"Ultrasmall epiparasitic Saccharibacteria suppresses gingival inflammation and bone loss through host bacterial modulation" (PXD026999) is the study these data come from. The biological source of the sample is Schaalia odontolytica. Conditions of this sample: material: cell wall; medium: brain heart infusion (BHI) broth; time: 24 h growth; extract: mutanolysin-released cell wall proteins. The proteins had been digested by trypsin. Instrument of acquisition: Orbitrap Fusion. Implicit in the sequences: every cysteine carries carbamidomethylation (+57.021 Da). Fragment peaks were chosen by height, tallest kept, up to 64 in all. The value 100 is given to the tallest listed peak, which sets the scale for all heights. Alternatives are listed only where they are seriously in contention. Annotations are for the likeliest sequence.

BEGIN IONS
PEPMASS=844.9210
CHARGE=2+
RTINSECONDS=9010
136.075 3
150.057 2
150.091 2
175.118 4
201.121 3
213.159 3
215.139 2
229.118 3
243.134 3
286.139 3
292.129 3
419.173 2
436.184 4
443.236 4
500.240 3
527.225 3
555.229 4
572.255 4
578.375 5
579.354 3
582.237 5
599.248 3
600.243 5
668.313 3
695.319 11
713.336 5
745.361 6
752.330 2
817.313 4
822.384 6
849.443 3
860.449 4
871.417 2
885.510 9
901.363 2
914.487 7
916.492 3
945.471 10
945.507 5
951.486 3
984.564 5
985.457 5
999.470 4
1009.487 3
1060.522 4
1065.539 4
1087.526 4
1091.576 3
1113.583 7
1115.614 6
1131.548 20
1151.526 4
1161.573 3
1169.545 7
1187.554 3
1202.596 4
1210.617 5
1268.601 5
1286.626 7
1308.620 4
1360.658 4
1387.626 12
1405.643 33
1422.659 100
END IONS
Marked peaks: y1 +R at 175.12; y9 at 945.51; y10 +D at 1060.52; y11 +T at 1161.57; y13 +DE at 1405.64; y13-H2O at 1387.63
Best candidate: AVLDETDSGLDVDALR
Chance of being right: 75%
Alternatives: none found
Neutral mass: 1687.827 Da